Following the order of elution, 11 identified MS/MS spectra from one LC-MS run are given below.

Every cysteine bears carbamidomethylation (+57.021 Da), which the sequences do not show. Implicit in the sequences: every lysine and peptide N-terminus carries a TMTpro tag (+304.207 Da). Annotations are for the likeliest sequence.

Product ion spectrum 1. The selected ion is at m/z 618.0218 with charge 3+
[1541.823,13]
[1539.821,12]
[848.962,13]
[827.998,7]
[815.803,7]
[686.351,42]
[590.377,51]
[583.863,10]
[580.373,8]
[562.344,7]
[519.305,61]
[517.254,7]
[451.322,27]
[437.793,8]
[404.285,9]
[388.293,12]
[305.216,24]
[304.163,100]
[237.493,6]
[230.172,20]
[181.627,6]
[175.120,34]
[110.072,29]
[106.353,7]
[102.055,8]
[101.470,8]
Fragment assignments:
mz,ion
175.120,y1
304.163,y2
686.351,y6
404.285,b1
583.863,b6^2
102.055,imm. E
305.216,intact tag
Best match: VGTKGDGIPDER
Match confidence: good
Could also be: none
Mods: only the fixed ones
Chemical formula: C67[13C]14H136N18[15N]4O26

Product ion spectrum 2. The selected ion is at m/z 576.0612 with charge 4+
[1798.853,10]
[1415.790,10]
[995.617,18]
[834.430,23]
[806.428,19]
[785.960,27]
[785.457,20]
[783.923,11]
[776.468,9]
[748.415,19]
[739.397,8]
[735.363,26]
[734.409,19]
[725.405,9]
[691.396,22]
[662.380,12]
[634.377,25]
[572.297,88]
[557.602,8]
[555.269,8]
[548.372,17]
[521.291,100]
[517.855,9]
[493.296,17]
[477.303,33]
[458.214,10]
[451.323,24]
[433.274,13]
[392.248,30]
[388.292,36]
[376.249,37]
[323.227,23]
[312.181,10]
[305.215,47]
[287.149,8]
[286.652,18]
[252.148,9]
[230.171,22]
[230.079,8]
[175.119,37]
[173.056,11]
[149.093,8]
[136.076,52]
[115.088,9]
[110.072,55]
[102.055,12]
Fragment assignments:
mz,ion
175.119,y1
312.181,y2
572.297,y4
286.652,y4^2
735.363,y5
834.430,y6
748.415,y10^2
392.248,b1
521.291,b2
634.377,b3
691.396,b4
806.428,b5
734.409,b9^2
458.214,y3-NH3
555.269,y4-NH3
739.397,y10-H2O^2
725.405,b9-H2O^2
493.296,a2
173.056,int(GD)
230.079,int(GDG)
662.380,int(GGDK)
102.055,imm. E
110.072,imm. H
136.076,imm. Y
305.215,intact tag
Best match: SELGDGGDKVYPYHR
Match confidence: firm
Could also be: none
Mods: only the fixed ones
Chemical formula: C90[13C]14H159N23[15N]4O31

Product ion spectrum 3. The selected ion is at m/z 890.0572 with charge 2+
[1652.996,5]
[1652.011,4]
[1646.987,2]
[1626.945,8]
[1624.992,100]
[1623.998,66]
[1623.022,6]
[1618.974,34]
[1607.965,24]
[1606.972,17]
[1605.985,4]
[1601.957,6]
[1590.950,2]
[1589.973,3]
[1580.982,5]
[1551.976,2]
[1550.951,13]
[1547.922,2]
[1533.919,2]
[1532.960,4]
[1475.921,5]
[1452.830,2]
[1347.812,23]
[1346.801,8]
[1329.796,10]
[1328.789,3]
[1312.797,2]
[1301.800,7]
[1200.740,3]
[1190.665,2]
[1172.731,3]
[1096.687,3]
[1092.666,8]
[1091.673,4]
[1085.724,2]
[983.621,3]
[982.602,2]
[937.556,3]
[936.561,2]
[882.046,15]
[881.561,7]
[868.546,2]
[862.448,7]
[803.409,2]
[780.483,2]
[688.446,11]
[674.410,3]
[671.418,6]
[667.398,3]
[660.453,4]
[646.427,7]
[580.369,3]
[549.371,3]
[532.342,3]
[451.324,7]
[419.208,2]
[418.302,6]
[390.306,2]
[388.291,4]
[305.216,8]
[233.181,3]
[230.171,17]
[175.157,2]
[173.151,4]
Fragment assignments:
mz,ion
451.324,y1
580.369,y2
667.398,y3
780.483,y4
1091.673,y7
418.302,b1
532.342,b2
688.446,b3
1328.789,b9
671.418,b3-NH3
881.561,b5-NH3
982.602,b6-NH3
390.306,a1
660.453,a3
305.216,intact tag
Best match: LNRPLTLSEK
Match confidence: good
Could also be: none
Mods: only the fixed ones
Chemical formula: C67[13C]14H141N17[15N]4O22

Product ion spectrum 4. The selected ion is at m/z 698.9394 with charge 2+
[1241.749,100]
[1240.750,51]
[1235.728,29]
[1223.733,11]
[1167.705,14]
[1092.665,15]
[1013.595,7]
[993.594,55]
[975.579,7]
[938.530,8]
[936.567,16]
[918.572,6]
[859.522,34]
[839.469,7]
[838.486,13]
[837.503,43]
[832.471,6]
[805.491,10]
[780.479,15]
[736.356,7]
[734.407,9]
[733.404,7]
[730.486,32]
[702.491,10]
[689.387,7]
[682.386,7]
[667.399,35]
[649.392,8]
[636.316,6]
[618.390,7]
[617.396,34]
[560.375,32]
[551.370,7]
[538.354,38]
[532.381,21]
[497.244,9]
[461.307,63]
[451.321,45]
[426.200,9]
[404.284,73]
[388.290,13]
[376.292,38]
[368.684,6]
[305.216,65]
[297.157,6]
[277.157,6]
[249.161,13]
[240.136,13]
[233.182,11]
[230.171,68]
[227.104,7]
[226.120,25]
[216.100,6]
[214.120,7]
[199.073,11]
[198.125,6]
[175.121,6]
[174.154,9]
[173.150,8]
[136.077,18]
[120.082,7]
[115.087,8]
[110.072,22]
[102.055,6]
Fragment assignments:
mz,ion
451.321,y1
538.354,y2
667.399,y3
780.479,y4
837.503,y5
936.567,y6
993.594,y7
404.284,b1
461.307,b2
560.375,b3
617.396,b4
730.486,b5
859.522,b6
649.392,y3-H2O
975.579,y7-H2O
376.292,a1
532.381,a3
214.120,int(GVG)
102.055,imm. E
305.216,intact tag
Best match: VGVGLESK
Match confidence: firm
Could also be: none
Mods: only the fixed ones
Chemical formula: C50[13C]14H111N11[15N]4O18

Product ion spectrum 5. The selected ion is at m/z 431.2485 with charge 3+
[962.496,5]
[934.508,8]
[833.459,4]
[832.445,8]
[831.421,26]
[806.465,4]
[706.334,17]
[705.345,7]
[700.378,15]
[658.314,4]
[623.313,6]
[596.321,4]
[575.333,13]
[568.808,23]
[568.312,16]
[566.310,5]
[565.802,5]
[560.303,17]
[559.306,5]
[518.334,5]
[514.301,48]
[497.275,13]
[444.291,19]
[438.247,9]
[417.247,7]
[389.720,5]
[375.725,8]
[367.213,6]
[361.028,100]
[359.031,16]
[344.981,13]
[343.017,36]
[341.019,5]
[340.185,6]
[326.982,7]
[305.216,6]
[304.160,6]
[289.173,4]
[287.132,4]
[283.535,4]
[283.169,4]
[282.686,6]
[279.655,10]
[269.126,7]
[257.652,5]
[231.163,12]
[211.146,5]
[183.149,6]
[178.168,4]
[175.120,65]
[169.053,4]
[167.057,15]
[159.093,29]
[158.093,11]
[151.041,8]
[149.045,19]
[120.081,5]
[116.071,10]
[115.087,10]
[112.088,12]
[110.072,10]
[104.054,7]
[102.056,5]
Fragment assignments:
mz,ion
175.120,y1
304.160,y2
417.247,y3
514.301,y4
257.652,y4^2
700.378,y5
831.421,y6
231.163,b1^2
389.720,b3^2
438.247,b4^2
559.306,b6^2
158.093,y1-NH3
287.132,y2-NH3
497.275,y4-NH3
575.333,b2-NH3
340.185,int(PLE)
102.056,imm. E
104.054,imm. M
112.088,imm. R-NH3
159.093,imm. W
305.216,intact tag
Best match: RMWPLER
Match confidence: firm
Could also be: none
Mods: only the fixed ones
Chemical formula: C52[13C]7H95N15[15N]2O13S

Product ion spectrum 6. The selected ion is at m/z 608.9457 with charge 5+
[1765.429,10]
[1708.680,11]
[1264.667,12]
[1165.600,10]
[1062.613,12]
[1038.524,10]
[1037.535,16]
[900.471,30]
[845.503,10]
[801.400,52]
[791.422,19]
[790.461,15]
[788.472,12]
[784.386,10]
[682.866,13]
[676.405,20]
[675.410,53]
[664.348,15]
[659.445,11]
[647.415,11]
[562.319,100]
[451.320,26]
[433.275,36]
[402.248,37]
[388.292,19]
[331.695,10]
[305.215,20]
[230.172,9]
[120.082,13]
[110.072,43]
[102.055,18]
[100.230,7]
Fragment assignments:
mz,ion
402.248,y4
664.348,y6
801.400,y7
900.471,y8
1037.535,y9
1165.600,y10
1264.667,y11
433.275,b1
562.319,b2
675.410,b3
788.472,b4
784.386,y7-NH3
1062.613,b13-NH3^2
647.415,a3
791.422,int(ENKD)
102.055,imm. E
110.072,imm. H
120.082,imm. F
305.215,intact tag
Best match: QEILENKDVVVQHVHFDGLGR
Match confidence: firm
Could also be: none
Mods: only the fixed ones
Chemical formula: C123[13C]14H220N34[15N]4O39

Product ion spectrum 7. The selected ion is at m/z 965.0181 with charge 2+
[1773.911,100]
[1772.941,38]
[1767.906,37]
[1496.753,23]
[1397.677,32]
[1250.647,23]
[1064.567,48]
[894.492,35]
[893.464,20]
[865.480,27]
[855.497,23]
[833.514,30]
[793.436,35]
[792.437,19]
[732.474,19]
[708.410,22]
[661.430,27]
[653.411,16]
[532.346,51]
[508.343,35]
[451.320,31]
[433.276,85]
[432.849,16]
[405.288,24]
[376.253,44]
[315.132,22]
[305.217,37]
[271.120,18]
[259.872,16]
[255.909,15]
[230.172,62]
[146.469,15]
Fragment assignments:
mz,ion
1397.677,y12
1496.753,y13
433.276,b1
532.346,b2
865.480,b5
1064.567,b7
315.132,int(GEQ)
305.217,intact tag
Best match: QVFGEQALMRPTTF
Match confidence: good
Could also be: none
Mods: only the fixed ones
Chemical formula: C81[13C]7H138N20[15N]2O24S

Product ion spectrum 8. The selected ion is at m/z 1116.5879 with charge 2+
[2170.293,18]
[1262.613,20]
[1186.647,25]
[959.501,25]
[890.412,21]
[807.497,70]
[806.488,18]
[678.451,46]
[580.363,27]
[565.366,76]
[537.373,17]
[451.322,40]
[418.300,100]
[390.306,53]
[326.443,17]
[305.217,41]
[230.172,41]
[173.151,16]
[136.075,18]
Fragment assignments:
mz,ion
451.322,y1
580.363,y2
959.501,y5
1262.613,y8
418.300,b1
565.366,b2
678.451,b3
807.497,b4
1186.647,b7
390.306,a1
537.373,a2
136.075,imm. Y
305.217,intact tag
Best match: LFLEYTDSSYEEK
Match confidence: firm
Could also be: none
Mods: only the fixed ones
Chemical formula: C90[13C]14H156N16[15N]4O33

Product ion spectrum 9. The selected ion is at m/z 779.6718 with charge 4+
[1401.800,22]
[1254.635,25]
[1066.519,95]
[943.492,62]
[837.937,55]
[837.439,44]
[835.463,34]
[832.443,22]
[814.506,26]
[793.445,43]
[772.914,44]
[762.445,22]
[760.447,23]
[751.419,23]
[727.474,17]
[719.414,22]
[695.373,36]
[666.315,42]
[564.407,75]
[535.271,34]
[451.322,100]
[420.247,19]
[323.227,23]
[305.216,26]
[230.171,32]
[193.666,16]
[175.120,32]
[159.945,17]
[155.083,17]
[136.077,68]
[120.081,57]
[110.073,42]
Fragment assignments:
mz,ion
451.322,y1
564.407,y2
727.474,y3
814.506,y4
695.373,b3
793.445,b12^2
943.492,b15^2
1066.519,b17^2
120.081,imm. F
136.077,imm. Y
305.216,intact tag
Best match: ENFLAGRPPELGQGDMDVASYLK
Match confidence: good
Could also be: none
Mods: only the fixed ones
Chemical formula: C126[13C]14H221N31[15N]4O42S

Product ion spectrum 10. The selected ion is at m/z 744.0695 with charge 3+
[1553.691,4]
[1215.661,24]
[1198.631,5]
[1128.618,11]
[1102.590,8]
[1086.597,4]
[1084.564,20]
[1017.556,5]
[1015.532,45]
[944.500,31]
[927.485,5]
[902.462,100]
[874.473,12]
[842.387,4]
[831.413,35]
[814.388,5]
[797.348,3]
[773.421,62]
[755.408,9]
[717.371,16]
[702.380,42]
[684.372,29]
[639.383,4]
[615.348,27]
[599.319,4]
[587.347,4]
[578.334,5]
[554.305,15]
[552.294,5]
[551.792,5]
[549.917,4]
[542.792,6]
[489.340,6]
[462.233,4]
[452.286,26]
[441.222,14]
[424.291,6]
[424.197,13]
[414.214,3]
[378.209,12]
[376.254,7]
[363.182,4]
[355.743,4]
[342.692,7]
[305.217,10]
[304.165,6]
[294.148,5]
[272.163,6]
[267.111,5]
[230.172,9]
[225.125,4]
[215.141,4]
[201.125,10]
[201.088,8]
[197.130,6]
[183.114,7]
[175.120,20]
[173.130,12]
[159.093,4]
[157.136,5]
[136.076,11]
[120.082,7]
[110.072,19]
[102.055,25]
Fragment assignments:
mz,ion
175.120,y1
304.165,y2
441.222,y3
554.305,y4
717.371,y5
831.413,y6
944.500,y7
1128.618,y9
452.286,b1
615.348,b2
702.380,b3
773.421,b4
902.462,b5
1102.590,b7
1215.661,b8
424.197,y3-NH3
814.388,y6-NH3
1198.631,y10-NH3
599.319,y10-H2O^2
684.372,b3-H2O
755.408,b4-H2O
1084.564,b7-H2O
424.291,a1
587.347,a2
173.130,int(IS-CO)
183.114,int(IS-H2O)
201.088,int(AE)
201.125,int(IS)
267.111,int(HE)
272.163,int(SLA)
414.214,int(YLH)
462.233,int(ALNY)
102.055,imm. E
110.072,imm. H
120.082,imm. F
136.076,imm. Y
305.217,intact tag
Best match: FYSAEISLALNYLHER
Match confidence: firm
Could also be: none
Mods: only the fixed ones
Chemical formula: C97[13C]7H157N23[15N]2O29

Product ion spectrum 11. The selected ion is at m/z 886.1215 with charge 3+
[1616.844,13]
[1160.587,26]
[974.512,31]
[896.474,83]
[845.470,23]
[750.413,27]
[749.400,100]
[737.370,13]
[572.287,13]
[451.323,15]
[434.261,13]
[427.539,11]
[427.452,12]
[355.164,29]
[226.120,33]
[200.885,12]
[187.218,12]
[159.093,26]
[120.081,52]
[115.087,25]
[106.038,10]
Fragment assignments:
mz,ion
845.470,y7
974.512,y8
1160.587,y9
434.261,b1
749.400,b4
896.474,b5
572.287,y9-NH3^2
226.120,int(PQ)
355.164,int(PQE)
120.081,imm. F
159.093,imm. W
Best match: ELSDFPQEFVWEASHYLVR
Match confidence: good
Could also be: none
Mods: only the fixed ones
Chemical formula: C118[13C]7H179N27[15N]2O35

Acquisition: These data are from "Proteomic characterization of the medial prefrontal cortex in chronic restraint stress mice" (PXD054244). Species: Mus musculus. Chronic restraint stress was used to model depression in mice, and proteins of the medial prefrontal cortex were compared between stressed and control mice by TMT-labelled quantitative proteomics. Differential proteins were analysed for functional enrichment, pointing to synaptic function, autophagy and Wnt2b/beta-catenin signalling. Experimental condition: material: medial prefrontal cortex. Cleavage enzyme: trypsin. The experiment used Orbitrap Fusion Lumos as its mass spectrometer.